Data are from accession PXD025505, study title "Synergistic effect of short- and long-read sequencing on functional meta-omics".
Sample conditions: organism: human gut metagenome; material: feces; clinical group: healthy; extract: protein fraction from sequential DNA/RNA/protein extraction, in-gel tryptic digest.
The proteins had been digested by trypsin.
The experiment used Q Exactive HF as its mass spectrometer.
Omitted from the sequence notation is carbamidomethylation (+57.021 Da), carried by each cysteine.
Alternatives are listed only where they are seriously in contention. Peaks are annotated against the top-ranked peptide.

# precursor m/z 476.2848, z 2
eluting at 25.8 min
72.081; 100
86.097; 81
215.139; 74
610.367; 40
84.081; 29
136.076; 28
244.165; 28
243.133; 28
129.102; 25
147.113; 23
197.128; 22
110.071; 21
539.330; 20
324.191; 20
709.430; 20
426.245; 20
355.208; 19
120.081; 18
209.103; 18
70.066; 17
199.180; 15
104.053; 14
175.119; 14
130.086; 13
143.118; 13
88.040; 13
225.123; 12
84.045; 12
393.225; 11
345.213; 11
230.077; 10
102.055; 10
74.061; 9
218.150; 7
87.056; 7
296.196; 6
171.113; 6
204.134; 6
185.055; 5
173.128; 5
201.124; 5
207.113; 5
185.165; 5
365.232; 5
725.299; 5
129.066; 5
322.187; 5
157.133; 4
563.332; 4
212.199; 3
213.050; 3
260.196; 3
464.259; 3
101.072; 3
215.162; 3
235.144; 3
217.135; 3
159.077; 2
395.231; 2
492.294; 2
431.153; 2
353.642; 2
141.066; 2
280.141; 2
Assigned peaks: 147.113 -> y1 +K, 218.150 -> y2 +A, 355.208 -> y3 +H, 426.245 -> y4 +A, 539.330 -> y5 +L, 610.367 -> y6 +A, 709.430 -> y7 +V, 243.133 -> b2 +EL, 129.102 -> y1-18, 130.086 -> y1-17, 201.124 -> y2-17, 225.123 -> b2-18, 324.191 -> b3-18, 395.231 -> b4-18, 102.055 -> a1, 215.139 -> a2, 143.118 -> internal VA-28, 171.113 -> internal VA, 209.103 -> internal AH, 280.141 -> internal AHA, 322.187 -> internal LAH, 393.225 -> internal ALAH, 72.081 -> imm(V), 84.045 -> imm(E-18), 84.081 -> imm(K-17), 86.097 -> imm(L/I), 110.071 -> imm(H)
ID: ELVALAHAK
Match probability: 0.99
Modifications: none | Calculated monoisotopic mass: 950.5549 Da | Error: +0.1 ppm | Backbone bonds with an ion: 7 of 8 | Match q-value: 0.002 | Order not fixed by the main ion series: E1-L2